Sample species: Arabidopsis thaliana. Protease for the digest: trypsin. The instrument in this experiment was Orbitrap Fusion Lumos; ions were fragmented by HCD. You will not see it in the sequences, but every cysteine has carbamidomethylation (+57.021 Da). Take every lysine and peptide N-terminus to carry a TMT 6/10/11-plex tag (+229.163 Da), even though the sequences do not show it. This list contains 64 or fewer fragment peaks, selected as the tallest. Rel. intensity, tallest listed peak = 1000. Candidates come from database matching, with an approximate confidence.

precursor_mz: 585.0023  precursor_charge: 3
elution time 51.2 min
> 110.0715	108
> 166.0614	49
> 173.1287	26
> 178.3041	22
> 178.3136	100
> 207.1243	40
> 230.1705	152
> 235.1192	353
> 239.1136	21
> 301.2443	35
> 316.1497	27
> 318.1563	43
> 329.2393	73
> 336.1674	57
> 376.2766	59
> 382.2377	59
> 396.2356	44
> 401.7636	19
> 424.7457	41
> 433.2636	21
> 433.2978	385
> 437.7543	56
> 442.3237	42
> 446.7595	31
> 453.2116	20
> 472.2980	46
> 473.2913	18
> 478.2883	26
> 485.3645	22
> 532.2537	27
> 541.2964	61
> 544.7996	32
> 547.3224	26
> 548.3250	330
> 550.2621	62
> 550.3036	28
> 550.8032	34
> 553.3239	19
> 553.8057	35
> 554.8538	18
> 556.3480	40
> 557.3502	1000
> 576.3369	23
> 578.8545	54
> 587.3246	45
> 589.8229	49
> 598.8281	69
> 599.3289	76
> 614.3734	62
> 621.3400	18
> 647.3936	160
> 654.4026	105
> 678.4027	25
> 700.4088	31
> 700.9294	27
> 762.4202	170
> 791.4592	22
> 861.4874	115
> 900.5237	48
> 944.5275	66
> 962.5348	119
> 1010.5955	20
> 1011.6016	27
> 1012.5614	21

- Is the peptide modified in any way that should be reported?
  No modification to report.

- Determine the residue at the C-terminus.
  Lysine, K.

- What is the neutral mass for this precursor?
  The m/z less the proton mass (1.00728), all multiplied by 3, is 1751.985 Da.

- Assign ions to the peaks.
  376.2766,y1 +K
433.2978,y2 +G
548.3250,y3 +D
647.3936,y4 +V
762.4202,y5 +D
861.4874,y6 +V
962.5348,y7 +T
550.3036,y8++ +H
598.8281,y9++ +P
329.2393,b1 +V
442.3237,b2 +I
557.3502,b3 +D
654.4026,b4 +P
791.4592,b5 +H
396.2356,b5++
446.7595,b6++ +T
553.8057,b8++ +VD
944.5275,y7-H2O
541.2964,y8-H2O++
589.8229,y9-H2O++
437.7543,b6-H2O++
544.7996,b8-H2O++
301.2443,a1
207.1243,internal-PH-CO
235.1192,internal-PH
239.1136,internal-HT
316.1497,internal-TVD
318.1563,internal-PHT-H2O
336.1674,internal-PHT
453.2116,internal-HTVD
550.2621,internal-PHTVD
110.0715,imm. H
230.1705,tag ion
550.8032,y8++ isotope
599.3289,y9++ isotope

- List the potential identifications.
  VIDPHTVDVDGK [very strong]

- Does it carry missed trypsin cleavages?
  The peptide contains none.

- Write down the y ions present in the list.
  y1, y2, y3, y4, y5, y6, y7, y8 and y9.